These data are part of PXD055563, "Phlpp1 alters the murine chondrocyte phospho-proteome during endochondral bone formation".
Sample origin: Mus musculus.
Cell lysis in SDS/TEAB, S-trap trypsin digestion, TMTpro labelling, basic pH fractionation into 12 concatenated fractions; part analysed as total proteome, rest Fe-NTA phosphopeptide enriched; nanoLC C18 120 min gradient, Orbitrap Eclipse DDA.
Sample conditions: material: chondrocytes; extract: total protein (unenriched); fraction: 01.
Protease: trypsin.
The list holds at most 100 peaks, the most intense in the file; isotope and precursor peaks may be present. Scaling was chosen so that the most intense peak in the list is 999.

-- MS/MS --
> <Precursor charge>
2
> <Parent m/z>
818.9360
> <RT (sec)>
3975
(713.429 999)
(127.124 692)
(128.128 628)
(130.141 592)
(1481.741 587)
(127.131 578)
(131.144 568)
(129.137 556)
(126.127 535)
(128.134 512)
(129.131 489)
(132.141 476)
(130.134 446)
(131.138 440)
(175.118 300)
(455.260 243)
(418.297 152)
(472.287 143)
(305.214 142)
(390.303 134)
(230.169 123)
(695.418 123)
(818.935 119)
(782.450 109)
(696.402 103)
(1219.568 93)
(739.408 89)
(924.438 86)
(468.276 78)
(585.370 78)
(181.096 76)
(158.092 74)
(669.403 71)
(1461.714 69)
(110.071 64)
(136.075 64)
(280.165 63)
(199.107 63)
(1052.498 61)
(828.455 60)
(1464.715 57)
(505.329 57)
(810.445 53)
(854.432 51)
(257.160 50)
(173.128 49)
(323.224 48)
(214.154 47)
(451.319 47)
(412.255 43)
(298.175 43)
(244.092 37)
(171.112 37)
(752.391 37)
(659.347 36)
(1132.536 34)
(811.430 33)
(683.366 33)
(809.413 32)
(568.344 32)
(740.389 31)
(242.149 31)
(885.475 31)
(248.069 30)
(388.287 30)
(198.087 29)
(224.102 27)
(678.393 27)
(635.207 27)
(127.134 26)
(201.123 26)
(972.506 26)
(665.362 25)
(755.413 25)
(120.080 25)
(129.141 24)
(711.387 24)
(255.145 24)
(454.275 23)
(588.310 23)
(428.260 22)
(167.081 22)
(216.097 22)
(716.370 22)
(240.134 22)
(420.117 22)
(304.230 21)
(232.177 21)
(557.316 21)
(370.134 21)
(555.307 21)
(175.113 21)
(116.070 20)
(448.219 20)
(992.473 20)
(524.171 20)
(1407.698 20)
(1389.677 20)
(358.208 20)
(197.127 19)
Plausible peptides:
#1 (+304.21)-ISC(+57.02)SGN(+0.98)QLPTVR | very strong, 99%
Chemical formula: C62[13C]7H118N18[15N]2O23S; Mass error: -0.0 ppm; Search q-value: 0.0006; From protein: Collagen alpha-3(VI) chain (Col6a3, E9PWQ3); Protein's organism: Mus musculus
Peak assignments:
713.429 → y6
127.124 → reporter
128.128 → reporter
130.141 → reporter
127.131 → reporter
131.144 → reporter
129.137 → reporter
126.127 → reporter
128.134 → reporter
129.131 → reporter
132.141 → reporter
130.134 → reporter
131.138 → reporter
175.118 → y1
455.260 → y4-NH3
418.297 → b1
472.287 → y4
305.214 → intact tag
390.303 → a1
695.418 → y6-H2O
818.935 → parent++
696.402 → y6-NH3
1219.568 → y11
924.438 → b6
585.370 → y5
181.096 → int. PT-H2O
158.092 → y1-NH3
280.165 → int. PTV-H2O
199.107 → int. PT
1052.498 → b7
828.455 → y7
505.329 → b2
810.445 → y7-H2O
257.160 → y2-NH3
173.128 → int. TV-CO
214.154 → int. QL-CO
298.175 → int. PTV
244.092 → int. N(+0.98)Q
171.112 → int. PT-CO
752.391 → b4
1132.536 → y10
811.430 → y7-NH3
809.413 → b5
568.344 → y5-NH3
242.149 → int. QL
885.475 → y8
248.069 → int. SC(+57.02)
127.134 → reporter
201.123 → int. TV
972.506 → y9
665.362 → b3
129.141 → reporter
454.275 → y4-H2O
216.097 → int. N(+0.98)Q-CO
420.117 → int. C(+57.02)SGN(+0.98)
358.208 → y3-NH3